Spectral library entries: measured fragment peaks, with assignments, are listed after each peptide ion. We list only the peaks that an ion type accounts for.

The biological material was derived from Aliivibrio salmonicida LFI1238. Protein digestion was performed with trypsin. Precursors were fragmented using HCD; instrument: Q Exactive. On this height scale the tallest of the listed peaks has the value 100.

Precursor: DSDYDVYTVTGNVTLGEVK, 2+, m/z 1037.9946
"147.113","16" [y1]
"175.071","11" [a2]
"185.056","30" [b2-H2O]
"187.108","14" [int(DV-CO)]
"203.066","23" [b2]
"215.103","17" [int(DV)]
"246.181","34" [y2]
"251.102","29" [int(DY-CO)]
"279.097","46" [int(DY)]
"300.082","59" [b3-H2O]
"318.093","67" [b3]
"366.129","10" [int(SDY)]
"372.187","11" [int(VTGN)]
"378.166","19" [int(YDV)]
"394.124","48" [int(DYD)]
"432.245","55" [y4]
"453.161","13" [a4]
"463.146","17" [b4-H2O]
"481.156","43" [b4]
"493.193","16" [int(DYDV)]
"545.329","31" [y5]
"578.173","27" [b5-H2O]
"596.183","54" [b5]
"646.376","50" [y6]
"677.241","15" [b6-H2O]
"695.251","34" [b6]
"745.445","13" [y7]
"859.486","10" [y8]
"916.509","52" [y9]
"1017.557","100" [y10]
"1116.626","42" [y11]
"1217.674","65" [y12]
"1380.737","68" [y13]
Probability correct: 0.99

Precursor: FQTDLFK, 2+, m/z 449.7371
"74.061","2" [T immonium]
"84.045","4" [Q-NH3 immonium]
"84.081","7" [K-NH3 immonium]
"86.097","29" [L/I immonium]
"101.071","2" [Q immonium]
"120.081","100" [F immonium]
"129.102","11" [y1-H2O]
"130.086","6" [y1-NH3]
"147.113","10" [y1]
"217.082","2" [int(TD)]
"259.107","4" [b2-NH3]
"276.134","5" [b2]
"276.170","1" [y2-H2O]
"294.181","8" [y2]
"330.166","4" [int(TDL)]
"367.198","1" [y6-H2O++]
"407.265","3" [y3]
"522.291","1" [y4]
"623.339","5" [y5]
"734.371","2" [y6-NH3]
Probability correct: 0.99